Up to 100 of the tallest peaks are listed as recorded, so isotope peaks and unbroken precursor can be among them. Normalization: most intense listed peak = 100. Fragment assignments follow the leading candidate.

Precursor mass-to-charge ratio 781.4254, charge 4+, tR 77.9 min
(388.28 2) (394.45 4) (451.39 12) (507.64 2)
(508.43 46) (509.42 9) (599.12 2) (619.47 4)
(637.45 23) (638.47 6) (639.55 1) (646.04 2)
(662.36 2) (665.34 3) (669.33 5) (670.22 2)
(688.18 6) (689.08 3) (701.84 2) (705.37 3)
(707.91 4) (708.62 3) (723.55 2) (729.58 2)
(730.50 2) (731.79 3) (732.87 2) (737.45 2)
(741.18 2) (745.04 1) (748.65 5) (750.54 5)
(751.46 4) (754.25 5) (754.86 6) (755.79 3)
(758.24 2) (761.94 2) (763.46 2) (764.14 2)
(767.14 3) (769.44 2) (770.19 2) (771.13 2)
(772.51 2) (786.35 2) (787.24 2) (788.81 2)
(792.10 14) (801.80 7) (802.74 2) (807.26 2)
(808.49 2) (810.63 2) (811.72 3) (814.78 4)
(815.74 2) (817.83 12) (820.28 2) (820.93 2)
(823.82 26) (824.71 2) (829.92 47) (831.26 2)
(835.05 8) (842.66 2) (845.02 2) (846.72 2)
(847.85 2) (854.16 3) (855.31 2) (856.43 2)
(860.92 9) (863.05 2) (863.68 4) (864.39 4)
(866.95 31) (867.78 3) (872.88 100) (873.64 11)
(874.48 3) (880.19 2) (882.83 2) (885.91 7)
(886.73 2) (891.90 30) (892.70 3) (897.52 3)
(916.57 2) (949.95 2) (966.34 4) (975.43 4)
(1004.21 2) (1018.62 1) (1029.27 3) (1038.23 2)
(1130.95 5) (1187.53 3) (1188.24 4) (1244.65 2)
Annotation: 451.39 is y1; 508.43 is y2; 509.42 is y2 isotope; 619.47 is y3-H2O; 637.45 is y3; 638.47 is y3 isotope; 750.54 is y4; 792.10 is b20³⁺; 823.82 is b21-H2O³⁺ or b21-NH3³⁺; 829.92 is b21³⁺; 863.68 is y5; 872.88 is b22³⁺; 891.90 is b23³⁺
Best candidate: WNTEDK(+304.21)VSHVSTGGGASLELLEGK(+304.21) [near certain, 99%]
Mods: a TMTpro tag on K6 and a TMTpro tag on K24
Molecular formula: C124[13C]14H222N32[15N]4O45
Calculated mass: 3121.6541 Da
Mass error: +5.9 ppm
Backbone bonds with an ion: 5 of 23
Observed mass: 3121.672 Da

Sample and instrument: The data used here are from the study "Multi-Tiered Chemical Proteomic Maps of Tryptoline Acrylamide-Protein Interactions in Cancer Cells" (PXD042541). The sample under study is from Homo sapiens. The sample: strain: Ramos; material: cells. Digestion: trypsin. The method of fragmentation was CID. Fragments were measured at unit resolution, so match them within 0.5 m/z.